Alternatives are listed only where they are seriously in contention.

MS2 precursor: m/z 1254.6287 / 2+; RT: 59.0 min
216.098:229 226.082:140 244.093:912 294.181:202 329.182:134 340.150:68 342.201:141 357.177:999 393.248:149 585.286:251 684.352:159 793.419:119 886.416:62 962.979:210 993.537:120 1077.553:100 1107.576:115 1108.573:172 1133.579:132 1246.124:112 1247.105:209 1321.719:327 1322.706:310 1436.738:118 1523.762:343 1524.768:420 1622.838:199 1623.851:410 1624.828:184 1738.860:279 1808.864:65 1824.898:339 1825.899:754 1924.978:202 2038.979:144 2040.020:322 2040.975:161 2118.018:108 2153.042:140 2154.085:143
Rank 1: NELLDVSDVSDTINSIREDVFK (confidence 99%)
Modifications: none
Elemental formula: C107H174N28O41
Monoisotopic mass: 2507.2391 Da
Precursor error: +1.5 ppm
Intensity explained: 60%
Backbone bonds with an ion: 14 of 21
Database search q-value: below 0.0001
Ion assignments:
357.177,b3
244.093,b2
1524.768,y13 iso1
1523.762,y13
1824.898,y16
1321.719,y11
585.286,b5
216.098,a2
294.181,y2
1622.838,y14
684.352,b6
393.248,y3
2038.979,y18
342.201,internal-LLD
226.082,b2-H2O
329.182,a3
993.537,y8
793.419,y6
1436.738,y12
1107.576,y9
1246.124,precursor-NH3^2
340.150,b3-NH3
886.416,b8

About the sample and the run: organism=Salmonella enterica subsp. enterica serovar Cerro. Recorded for this sample: strain: Cerro 87; material: cell lysate pull-down; medium: LB; treatment: PT-modified DNA probe B12 pull-down. The protease used was trypsin. The instrument was Q Exactive.